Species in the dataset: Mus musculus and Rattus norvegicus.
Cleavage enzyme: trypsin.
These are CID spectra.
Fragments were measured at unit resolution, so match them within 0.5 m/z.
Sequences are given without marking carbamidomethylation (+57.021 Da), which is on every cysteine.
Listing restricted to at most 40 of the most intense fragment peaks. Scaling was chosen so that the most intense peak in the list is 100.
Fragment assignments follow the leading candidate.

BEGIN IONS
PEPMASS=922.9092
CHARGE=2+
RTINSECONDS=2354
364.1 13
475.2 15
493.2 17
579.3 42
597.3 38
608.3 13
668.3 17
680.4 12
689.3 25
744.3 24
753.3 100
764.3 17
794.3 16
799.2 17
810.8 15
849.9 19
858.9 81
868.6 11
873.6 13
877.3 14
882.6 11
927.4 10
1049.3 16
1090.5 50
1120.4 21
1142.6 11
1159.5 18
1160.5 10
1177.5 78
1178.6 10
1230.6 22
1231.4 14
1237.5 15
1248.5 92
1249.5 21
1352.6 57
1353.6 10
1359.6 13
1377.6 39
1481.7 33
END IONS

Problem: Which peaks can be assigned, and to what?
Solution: 364.1 (y3) | 475.2 (y4-H2O) | 493.2 (y4) | 579.3 (b5-H2O) | 597.3 (b5) | 608.3 (y5) | 668.3 (b6) | 680.4 (y11-H2O++) | 689.3 (y11++) | 744.3 (y12-H2O++) | 753.3 (y12++) | 764.3 (y6) | 810.8 (y13++) | 849.9 (b14++) | 927.4 (y7) | 1090.5 (y8) | 1159.5 (y9-H2O) | 1160.5 (y9-H2O isotope) | 1177.5 (y9) | 1178.6 (y9 isotope) | 1230.6 (y10-H2O) | 1231.4 (y10-H2O isotope) | 1237.5 (b10) | 1248.5 (y10) | 1249.5 (y10 isotope) | 1352.6 (b11) | 1353.6 (b11 isotope) | 1359.6 (y11-H2O) | 1377.6 (y11) | 1481.7 (b12)

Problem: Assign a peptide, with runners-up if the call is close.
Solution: (-17.03)-QLDKEASYYRDECGK
Match confidence: confident, 99%

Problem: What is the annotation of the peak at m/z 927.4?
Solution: It is y7 at m/z 927.4: the last 7 residues (YRDECGK), charge 1+.

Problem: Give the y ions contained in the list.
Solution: y3, y4, y5, y6, y7, y8, y9, y10, y11, y12 and y13.

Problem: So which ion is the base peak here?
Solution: It is y12++ at m/z 753.3: the last 12 residues (KEASYYRDECGK), charge 2+.

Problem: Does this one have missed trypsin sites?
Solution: 2; cleavage was missed after K4 and R10.